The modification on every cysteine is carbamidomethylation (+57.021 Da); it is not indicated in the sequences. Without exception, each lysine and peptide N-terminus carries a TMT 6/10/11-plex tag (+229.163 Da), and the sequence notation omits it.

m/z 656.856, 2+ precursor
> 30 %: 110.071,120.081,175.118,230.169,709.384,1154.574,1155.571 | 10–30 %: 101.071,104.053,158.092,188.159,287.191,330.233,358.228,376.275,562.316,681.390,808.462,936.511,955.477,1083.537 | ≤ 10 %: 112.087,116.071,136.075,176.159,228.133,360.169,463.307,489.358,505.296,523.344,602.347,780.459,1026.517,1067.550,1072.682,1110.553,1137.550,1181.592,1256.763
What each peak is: y1 175.118, y8 955.477, y9 1026.517, b1 287.191, b2 358.228, b3 505.296, b4 562.316, b5 709.384, b7 936.511, b8 1067.550, y1-17 158.092, y3-17 360.169, a2 330.233, a5 681.390, imm(Q) 101.071, imm(M) 104.053, imm(R-17) 112.087, imm(F) 120.081, intact tag 230.169
Sequences that fit: {"GAFGFVQMAR": "high, 99%"}
Mods: only the fixed ones
Elemental formula: C57[13C]4H94N15[15N]O14S
Explained intensity: 48%
Bond coverage: 8 of 9
Protein match: Protein kinase domain-containing protein (NEMVEDRAFT_v1g140376, A7T0G6)
Position in protein: 18-27
Measured neutral mass: 1311.697 Da

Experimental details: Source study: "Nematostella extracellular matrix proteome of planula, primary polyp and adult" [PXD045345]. The sample under study is from Nematostella vectensis. The sample: material: decellularized mesoglea (extracellular matrix). The peptides result from digestion with trypsin. Data acquired on Q Exactive.